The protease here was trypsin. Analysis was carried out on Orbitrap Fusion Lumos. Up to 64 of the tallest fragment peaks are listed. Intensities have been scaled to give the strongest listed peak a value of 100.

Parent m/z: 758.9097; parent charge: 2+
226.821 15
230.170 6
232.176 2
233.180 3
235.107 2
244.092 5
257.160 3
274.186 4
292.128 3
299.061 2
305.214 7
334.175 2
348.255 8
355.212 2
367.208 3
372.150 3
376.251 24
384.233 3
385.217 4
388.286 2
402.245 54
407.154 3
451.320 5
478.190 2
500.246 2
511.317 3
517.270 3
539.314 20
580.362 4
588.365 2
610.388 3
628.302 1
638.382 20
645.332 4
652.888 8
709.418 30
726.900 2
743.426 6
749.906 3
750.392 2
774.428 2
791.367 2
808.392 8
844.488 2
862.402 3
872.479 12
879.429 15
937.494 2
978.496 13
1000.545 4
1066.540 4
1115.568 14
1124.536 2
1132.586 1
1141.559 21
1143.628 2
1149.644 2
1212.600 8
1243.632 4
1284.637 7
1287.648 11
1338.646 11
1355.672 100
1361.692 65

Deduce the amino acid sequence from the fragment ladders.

Precursor at m/z 758.9097 and 2+, hence neutral mass 1515.805 Da.

y ions, from the C-terminus, starting at water plus a proton (19.018):
y2 274.186: +255.168 = a gap, perhaps R + V
y3 402.245: +128.059 = Q
y4 517.270: +115.025 = D
y5 645.332: +128.062 = Q
y6 808.392: +163.060 = Y
y7 879.429: +71.037 = A
y8 978.496: +99.067 = V
y9 1141.559: +163.063 = Y
Gap from the last y ion to MH+: 375.25 = A with the terminal +304.21

Series: b; read from: N-terminus; start: a proton (1.007):
b1 376.251: +375.244 = A with the terminal +304.21
b2 539.314: +163.063 = Y
b3 638.382: +99.068 = V
b4 709.418: +71.036 = A
b5 872.479: +163.061 = Y
b6 1000.545: +128.066 = Q
b7 1115.568: +115.023 = D
b8 1243.632: +128.064 = Q
MH+ minus water minus the last b ion: 255.17 = a gap, perhaps R + V

What the steps support is [+304.2071]-AYVAYQDQ(255.168 Da); they leave the rest open.

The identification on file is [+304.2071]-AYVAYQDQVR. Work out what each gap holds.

255.168: VR, 255.170 by calculation
The peptide's calculated mass is 1515.801 Da.

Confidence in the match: high
Explained peaks: 235.107 [int. AY]; 244.092 [int. QD]; 257.160 [y2-17]; 274.186 [y2]; 292.128 [int. YQ]; 305.214 [cleaved tag]; 334.175 [int. YVA]; 348.255 [a1]; 372.150 [int. QDQ]; 376.251 [b1]; 384.233 [y3-18]; 385.217 [y3-17]; 402.245 [y3]; 407.154 [int. YQD]; 478.190 [int. AYQD]; 500.246 [y4-17]; 511.317 [a2]; 517.270 [y4]; 539.314 [b2]; 610.388 [a3]; 628.302 [y5-17]; 638.382 [b3]; 645.332 [y5]; 709.418 [b4]; 749.906 [precursor-18^2]; 750.392 [precursor-17^2]; 791.367 [y6-17]; 808.392 [y6]; 844.488 [a5]; 862.402 [y7-17]; 872.479 [b5]; 879.429 [y7]; 978.496 [y8]; 1000.545 [b6]; 1115.568 [b7]; 1124.536 [y9-17]; 1141.559 [y9]; 1243.632 [b8]